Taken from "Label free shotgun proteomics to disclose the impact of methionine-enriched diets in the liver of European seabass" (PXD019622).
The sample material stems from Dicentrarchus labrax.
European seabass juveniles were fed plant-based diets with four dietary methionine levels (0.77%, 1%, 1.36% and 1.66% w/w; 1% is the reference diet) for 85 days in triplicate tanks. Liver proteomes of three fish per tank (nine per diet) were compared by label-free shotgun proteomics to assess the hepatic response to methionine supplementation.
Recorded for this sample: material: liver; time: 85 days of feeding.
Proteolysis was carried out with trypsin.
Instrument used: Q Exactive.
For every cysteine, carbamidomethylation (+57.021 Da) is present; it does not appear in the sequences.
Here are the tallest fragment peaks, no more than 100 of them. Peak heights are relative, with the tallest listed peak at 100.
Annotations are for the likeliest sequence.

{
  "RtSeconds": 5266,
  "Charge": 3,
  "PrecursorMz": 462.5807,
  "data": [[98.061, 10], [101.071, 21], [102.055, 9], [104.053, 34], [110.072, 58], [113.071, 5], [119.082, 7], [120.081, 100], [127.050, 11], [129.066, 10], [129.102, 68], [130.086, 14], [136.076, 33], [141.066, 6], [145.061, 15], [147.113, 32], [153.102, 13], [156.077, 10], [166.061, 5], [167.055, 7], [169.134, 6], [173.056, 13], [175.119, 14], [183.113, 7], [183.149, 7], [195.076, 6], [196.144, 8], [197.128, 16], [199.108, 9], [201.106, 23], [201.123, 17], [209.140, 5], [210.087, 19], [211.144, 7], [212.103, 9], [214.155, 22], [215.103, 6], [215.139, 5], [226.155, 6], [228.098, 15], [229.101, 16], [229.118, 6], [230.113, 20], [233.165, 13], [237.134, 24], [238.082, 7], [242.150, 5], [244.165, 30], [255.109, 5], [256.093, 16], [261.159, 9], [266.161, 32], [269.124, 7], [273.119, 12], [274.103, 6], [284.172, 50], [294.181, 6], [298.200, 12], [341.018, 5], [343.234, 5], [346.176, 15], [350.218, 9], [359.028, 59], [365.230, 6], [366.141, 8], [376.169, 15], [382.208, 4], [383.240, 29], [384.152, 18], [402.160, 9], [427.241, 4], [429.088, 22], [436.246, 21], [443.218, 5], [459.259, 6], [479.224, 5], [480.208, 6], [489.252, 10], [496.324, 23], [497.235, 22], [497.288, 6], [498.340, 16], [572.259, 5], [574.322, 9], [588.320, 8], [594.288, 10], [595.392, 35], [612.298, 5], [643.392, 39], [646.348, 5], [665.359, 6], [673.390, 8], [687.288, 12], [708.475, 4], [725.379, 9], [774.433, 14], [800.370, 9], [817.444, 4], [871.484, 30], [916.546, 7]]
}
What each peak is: y_1 at 147.113; y_2 at 284.172; y_3 at 383.240; y_4 at 496.324; y_5 at 643.392; y_6 at 774.433; y_7 at 871.484; y_7^2 at 436.246; b_2 at 173.056; b_3 at 274.103; b_4 at 402.160; b_6 at 612.298; y_1-18 at 129.102; y_1-17 at 130.086; y_2-18 at 266.161; y_3-18 at 365.230; b_3-18 at 256.093; b_4-18 at 384.152; b_5-18 at 497.235; b_6-18 at 594.288; a_2 at 145.061; internal-IVH at 350.218; internal-PMF at 376.169; internal-IPMF at 489.252; internal-FIVH at 497.288; internal-PMFIV at 588.320; internal-PMFIVH at 725.379; immonium Q at 101.071; immonium M at 104.053; immonium H at 110.072; immonium F at 120.081
Proposed peptides:
1. DGTQIPMFIVHK 0.99
Chemical formula: C63H100N16O17S
Calculated mass: 1384.7173 Da
Precursor mass error: +2.1 ppm
Matched intensity: 49%
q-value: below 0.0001
Source protein: Prolyl endopeptidase (prep, A0A8C4HGG4)
Protein positions: 480-491
Measured neutral mass: 1384.720 Da
Order not fixed by the main ion series: D1-G2